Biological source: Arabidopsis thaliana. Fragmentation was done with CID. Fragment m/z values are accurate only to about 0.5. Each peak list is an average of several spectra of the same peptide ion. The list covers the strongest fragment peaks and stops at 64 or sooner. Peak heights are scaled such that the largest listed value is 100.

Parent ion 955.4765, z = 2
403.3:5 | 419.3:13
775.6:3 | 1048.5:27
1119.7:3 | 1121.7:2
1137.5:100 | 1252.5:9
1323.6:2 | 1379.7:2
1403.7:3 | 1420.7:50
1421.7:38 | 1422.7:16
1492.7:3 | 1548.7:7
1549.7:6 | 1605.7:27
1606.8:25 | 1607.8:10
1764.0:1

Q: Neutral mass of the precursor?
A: 1908.938 Da; that is (m/z − 1.00728) times 2.

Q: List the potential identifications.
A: [iTRAQ8plex]-GGAPADFQPSFQGGGGR
Probability: 0.99

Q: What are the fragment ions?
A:
mz,ion
403.3,y5
419.3,b2
1048.5,b8
1119.7,y11-H2O
1137.5,y11
1252.5,y12
1323.6,y13
1379.7,b11
1403.7,y14-NH3
1420.7,y14
1421.7,y14 iso1
1548.7,y16
1549.7,y16 iso1